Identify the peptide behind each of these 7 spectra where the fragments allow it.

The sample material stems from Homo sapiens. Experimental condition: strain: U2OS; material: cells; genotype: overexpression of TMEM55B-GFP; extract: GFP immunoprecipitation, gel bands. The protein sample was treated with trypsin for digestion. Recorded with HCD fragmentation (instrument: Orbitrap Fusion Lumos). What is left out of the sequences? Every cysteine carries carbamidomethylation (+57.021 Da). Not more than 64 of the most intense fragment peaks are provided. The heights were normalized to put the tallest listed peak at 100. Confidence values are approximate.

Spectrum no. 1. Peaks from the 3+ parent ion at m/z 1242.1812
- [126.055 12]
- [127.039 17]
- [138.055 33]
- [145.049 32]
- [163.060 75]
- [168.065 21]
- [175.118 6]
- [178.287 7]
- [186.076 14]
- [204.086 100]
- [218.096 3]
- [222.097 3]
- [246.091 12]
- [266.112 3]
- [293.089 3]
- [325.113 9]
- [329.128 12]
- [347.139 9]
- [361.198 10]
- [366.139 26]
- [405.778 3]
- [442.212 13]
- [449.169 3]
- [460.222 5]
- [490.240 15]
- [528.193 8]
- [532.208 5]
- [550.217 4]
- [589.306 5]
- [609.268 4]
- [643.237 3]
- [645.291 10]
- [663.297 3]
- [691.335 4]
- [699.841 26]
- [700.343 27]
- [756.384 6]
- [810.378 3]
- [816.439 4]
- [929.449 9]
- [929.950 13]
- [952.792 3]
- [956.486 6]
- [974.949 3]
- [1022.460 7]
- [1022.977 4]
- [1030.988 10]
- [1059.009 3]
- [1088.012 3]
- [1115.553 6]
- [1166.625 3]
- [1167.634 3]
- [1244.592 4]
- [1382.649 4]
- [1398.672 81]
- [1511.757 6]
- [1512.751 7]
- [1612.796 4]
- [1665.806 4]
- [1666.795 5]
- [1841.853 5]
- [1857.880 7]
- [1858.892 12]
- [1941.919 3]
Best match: N[Glycan:HexNAc2Hex9]MTLPGENGQNLVEWR isolated at M+2 [high]
Formula: C149H240N26O81S
What each peak is: 138.055 oxonium HexNAc fragment; 168.065 oxonium HexNAc-2H2O; 175.118 y(1); 186.076 oxonium HexNAc-H2O; 204.086 oxonium HexNAc; 218.096 a(2); 246.091 b(2); 329.128 b(3)-H2O; 347.139 b(3); 361.198 y(2); 366.139 oxonium HexHexNAc; 442.212 b(4)-H2O; 460.222 b(4); 490.240 y(3); 528.193 oxonium Hex2HexNAc; 589.306 y(4); 691.335 y(12)-NH3 2+; 699.841 y(12) 2+; 700.343 y(12) 2+ M+1; 756.384 y(13) 2+; 816.439 y(6); 929.449 Y0 2+; 929.950 Y0 2+ M+1; 1030.988 Y1 2+; 1115.553 y(9); 1244.592 y(10); 1398.672 y(12); 1511.757 y(13); 1512.751 y(13) M+1; 1612.796 y(14); 1857.880 Y0; 1858.892 Y0 M+1

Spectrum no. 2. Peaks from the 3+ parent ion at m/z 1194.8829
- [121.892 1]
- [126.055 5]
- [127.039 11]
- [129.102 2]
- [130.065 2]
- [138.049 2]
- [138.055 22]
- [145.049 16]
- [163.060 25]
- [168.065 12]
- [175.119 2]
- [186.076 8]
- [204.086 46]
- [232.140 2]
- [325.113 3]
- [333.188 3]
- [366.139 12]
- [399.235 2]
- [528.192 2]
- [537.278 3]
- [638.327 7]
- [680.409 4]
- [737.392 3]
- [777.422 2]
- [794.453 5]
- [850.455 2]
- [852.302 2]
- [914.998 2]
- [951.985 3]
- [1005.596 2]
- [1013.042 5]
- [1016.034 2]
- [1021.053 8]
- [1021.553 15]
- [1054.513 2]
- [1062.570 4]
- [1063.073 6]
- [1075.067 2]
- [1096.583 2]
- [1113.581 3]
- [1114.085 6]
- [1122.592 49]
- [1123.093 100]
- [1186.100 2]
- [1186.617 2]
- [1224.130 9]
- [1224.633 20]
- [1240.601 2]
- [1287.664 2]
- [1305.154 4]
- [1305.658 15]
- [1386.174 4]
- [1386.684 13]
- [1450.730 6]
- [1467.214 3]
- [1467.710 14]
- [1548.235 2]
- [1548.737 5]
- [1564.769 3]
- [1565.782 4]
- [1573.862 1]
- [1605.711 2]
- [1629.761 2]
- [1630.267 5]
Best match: VNKGPLANPIWN[Glycan:HexNAc2Hex7]VTGFTGR isolated at M+1 [high]
Formula: C151H241N29O70
What each peak is: 138.055 oxonium HexNAc fragment; 168.065 oxonium HexNAc-2H2O; 175.119 y(1); 186.076 oxonium HexNAc-H2O; 204.086 oxonium HexNAc; 232.140 y(2); 333.188 y(3); 366.139 oxonium HexHexNAc; 399.235 b(4); 528.192 oxonium Hex2HexNAc; 537.278 y(5); 638.327 y(6); 680.409 b(7); 737.392 y(7); 777.422 b(8)-NH3; 794.453 b(8); 850.455 y(16) 2+; 1021.053 Y0 2+; 1021.553 Y0 2+ M+1; 1122.592 Y1 2+; 1123.093 Y1 2+ M+1; 1224.130 Y2 2+; 1224.633 Y2 2+ M+1; 1305.154 Y3 2+; 1305.658 Y3 2+ M+1; 1386.174 Y4 2+; 1386.684 Y4 2+ M+1; 1467.214 Y5 2+; 1467.710 Y5 2+ M+1

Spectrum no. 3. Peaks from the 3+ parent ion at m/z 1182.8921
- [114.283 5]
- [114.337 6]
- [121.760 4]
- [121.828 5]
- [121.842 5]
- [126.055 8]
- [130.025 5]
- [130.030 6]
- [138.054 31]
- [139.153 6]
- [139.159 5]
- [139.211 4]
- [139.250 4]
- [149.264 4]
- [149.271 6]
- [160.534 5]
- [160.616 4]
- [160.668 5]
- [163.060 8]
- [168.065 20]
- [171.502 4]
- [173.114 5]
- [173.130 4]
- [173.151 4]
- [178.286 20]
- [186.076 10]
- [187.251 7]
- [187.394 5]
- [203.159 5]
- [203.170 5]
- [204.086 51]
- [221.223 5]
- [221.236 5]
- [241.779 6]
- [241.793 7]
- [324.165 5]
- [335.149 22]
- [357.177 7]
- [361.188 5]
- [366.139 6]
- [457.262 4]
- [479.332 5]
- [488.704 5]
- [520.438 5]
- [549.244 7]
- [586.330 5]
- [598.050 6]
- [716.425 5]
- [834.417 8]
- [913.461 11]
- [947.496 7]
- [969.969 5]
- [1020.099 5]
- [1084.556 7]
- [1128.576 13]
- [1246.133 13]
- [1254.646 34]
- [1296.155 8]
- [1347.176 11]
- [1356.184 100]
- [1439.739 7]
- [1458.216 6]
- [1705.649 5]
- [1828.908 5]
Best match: VQEVLNGTEVNLQHLTALVDCR carrying about 1038 Da of N-glycan of unsettled composition [high]
What each peak is: 138.054 oxonium HexNAc fragment; 168.065 oxonium HexNAc-2H2O; 186.076 oxonium HexNAc-H2O; 204.086 oxonium HexNAc; 335.149 y(2); 357.177 b(3); 366.139 oxonium HexHexNAc; 549.244 y(4); 834.417 y(7); 913.461 y(16) 2+; 947.496 y(8); 1084.556 y(9); 1254.646 Y0 2+; 1356.184 Y1 2+; 1439.739 y(12)

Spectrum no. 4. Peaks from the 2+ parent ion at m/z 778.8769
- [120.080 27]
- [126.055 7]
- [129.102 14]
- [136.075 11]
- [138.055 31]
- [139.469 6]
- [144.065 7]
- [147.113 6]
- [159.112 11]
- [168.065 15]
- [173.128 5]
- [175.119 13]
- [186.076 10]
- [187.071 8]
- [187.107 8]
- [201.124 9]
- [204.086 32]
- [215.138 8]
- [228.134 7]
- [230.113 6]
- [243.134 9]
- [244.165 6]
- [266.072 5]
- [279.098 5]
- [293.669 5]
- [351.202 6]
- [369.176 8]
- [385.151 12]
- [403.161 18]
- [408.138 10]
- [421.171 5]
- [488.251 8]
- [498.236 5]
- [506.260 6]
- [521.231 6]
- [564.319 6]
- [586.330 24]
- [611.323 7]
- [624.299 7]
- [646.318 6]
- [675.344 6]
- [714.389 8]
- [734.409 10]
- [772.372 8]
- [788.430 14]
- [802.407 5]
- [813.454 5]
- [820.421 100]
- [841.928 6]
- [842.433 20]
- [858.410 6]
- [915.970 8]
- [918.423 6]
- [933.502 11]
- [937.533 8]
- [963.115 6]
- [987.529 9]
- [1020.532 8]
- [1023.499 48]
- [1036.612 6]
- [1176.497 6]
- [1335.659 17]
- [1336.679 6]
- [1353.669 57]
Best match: EGFSIPVSADGFK, carrying O-linked sugar of composition HexNAc1 (+203.079 Da) at an undetermined site [high]
What each peak is: 120.080 imm F; 129.102 y(1)-H2O; 138.055 oxonium HexNAc fragment; 144.065 oxonium HexNAc fragment; 147.113 y(1); 159.112 internal VS-CO; 168.065 oxonium HexNAc-2H2O; 173.128 internal SI-CO; 186.076 oxonium HexNAc-H2O; 187.071 b(2); 187.107 internal VS; 201.124 internal SI; 204.086 oxonium HexNAc; 351.202 y(3); 403.161 b(4)-H2O; 421.171 b(4); 624.299 y(6); 802.407 y(8)-H2O; 820.421 y(8); 933.502 y(9); 1020.532 y(10); 1353.669 Y0

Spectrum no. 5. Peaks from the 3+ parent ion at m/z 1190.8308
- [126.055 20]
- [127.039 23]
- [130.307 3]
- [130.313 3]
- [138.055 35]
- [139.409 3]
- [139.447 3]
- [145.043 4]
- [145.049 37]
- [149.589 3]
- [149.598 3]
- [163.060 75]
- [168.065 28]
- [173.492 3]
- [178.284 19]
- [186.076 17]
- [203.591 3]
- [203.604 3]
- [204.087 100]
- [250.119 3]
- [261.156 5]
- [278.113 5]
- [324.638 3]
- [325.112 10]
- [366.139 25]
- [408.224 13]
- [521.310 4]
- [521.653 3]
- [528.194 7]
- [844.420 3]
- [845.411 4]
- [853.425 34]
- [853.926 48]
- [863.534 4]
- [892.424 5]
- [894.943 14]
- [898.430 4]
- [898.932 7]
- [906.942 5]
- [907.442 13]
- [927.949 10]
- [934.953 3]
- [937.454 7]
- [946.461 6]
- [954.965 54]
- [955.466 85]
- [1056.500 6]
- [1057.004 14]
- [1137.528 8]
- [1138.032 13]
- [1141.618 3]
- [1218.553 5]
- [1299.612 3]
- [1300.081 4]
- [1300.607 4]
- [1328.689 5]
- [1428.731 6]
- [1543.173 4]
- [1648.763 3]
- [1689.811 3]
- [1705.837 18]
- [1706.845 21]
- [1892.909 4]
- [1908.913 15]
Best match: N[Glycan:HexNAc2Hex9]YTADYDKTLIFNK [high]
Formula: C148H232N20O80
What each peak is: 138.055 oxonium HexNAc fragment; 168.065 oxonium HexNAc-2H2O; 186.076 oxonium HexNAc-H2O; 204.087 oxonium HexNAc; 250.119 a(2); 261.156 y(2); 278.113 b(2); 366.139 oxonium HexHexNAc; 408.224 y(3); 521.310 y(4); 528.194 oxonium Hex2HexNAc; 853.425 Y0 2+; 853.926 Y0 2+ M+1; 863.534 y(7); 954.965 Y1 2+; 955.466 Y1 2+ M+1; 1056.500 Y2 2+; 1057.004 Y2 2+ M+1; 1137.528 Y3 2+; 1138.032 Y3 2+ M+1; 1141.618 y(9); 1218.553 Y4 2+; 1428.731 y(12); 1705.837 Y0; 1706.845 Y0 M+1; 1908.913 Y1

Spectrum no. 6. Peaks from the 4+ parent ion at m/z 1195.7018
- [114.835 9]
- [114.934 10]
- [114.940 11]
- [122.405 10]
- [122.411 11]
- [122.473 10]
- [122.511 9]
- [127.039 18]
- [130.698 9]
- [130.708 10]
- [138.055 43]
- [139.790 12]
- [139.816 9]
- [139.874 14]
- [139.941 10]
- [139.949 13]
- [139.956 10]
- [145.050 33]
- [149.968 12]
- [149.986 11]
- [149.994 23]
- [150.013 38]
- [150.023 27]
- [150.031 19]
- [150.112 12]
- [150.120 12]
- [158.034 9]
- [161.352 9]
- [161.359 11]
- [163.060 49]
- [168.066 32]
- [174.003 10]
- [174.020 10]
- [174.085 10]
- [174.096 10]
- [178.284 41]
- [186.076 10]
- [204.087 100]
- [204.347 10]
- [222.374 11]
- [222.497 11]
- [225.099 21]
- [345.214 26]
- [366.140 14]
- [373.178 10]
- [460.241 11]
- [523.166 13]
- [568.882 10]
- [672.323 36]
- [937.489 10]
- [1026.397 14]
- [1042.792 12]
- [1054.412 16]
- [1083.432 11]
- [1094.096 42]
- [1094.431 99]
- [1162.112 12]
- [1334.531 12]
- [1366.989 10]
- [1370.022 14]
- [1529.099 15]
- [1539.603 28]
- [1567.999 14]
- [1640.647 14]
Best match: unknown

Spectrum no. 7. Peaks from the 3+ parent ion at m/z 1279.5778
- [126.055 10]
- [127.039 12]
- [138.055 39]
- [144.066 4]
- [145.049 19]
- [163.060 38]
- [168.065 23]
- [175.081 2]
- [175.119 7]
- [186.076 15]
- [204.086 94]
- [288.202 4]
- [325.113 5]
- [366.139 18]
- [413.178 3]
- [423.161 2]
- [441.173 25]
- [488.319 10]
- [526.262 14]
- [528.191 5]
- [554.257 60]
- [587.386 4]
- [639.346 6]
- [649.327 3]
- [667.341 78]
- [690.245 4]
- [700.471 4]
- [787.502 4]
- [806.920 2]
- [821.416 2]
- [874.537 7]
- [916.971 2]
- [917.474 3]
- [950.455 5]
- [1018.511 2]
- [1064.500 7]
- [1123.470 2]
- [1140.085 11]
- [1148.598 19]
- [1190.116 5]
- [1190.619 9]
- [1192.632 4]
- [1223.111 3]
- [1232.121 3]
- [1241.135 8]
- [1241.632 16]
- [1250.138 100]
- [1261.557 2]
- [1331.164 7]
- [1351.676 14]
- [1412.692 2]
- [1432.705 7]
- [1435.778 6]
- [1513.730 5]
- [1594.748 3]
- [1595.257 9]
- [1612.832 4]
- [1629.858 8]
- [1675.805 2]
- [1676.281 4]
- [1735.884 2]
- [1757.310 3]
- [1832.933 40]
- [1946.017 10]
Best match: DSTHIIPGENPFN[Glycan:HexNAc2Hex7]SSLVSLIR [high]
Formula: C159H258N30O78
What each peak is: 138.055 oxonium HexNAc fragment; 144.066 oxonium HexNAc fragment; 168.065 oxonium HexNAc-2H2O; 175.119 y(1); 186.076 oxonium HexNAc-H2O; 204.086 oxonium HexNAc; 288.202 y(2); 366.139 oxonium HexHexNAc; 413.178 a(4); 423.161 b(4)-H2O; 441.173 b(4); 488.319 y(4); 526.262 a(5); 528.191 oxonium Hex2HexNAc; 554.257 b(5); 587.386 y(5); 639.346 a(6); 649.327 b(6)-H2O; 667.341 b(6); 700.471 y(6); 787.502 y(7); 806.920 y(15)-NH3 2+; 821.416 b(8); 874.537 y(8); 950.455 b(9); 1064.500 b(10); 1148.598 Y0 2+; 1250.138 Y1 2+; 1351.676 Y2 2+; 1432.705 Y3 2+; 1513.730 Y4 2+; 1594.748 Y5 2+; 1595.257 Y5 2+ M+1; 1612.832 y(15)-NH3; 1629.858 y(15)